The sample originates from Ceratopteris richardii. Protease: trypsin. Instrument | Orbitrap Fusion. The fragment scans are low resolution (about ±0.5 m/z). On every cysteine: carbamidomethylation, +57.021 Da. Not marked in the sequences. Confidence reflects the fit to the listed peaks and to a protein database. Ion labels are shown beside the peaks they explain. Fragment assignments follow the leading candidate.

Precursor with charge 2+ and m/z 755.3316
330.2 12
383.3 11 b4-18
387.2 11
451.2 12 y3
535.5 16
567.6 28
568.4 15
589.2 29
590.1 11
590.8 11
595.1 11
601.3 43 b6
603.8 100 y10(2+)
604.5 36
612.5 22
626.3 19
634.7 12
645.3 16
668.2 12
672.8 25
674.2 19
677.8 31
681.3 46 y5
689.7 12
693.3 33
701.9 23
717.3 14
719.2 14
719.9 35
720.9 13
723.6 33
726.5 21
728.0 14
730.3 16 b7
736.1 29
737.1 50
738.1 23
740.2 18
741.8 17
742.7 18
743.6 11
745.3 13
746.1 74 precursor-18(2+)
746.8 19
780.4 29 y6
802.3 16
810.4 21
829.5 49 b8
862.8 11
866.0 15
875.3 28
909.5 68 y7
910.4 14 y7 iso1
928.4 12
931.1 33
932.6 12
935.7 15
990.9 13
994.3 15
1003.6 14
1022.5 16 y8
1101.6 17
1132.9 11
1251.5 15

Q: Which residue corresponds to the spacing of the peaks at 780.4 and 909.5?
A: That is a gap of 129.1, so it matches glutamate (E) (residue mass 129.0).

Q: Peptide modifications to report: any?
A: Yes, the peptide is modified: oxidation on M12.

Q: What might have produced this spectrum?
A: MGDPSLEVTEEM[Oxidation]R
Posterior probability: 99%

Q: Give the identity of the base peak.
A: m/z 603.8: y10(2+), the last 10 residues (PSLEVTEEMR), charge 2+.

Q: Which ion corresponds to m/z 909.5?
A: The m/z 909.5 peak is y7, meaning the last 7 residues (EVTEEMR), charge 1+.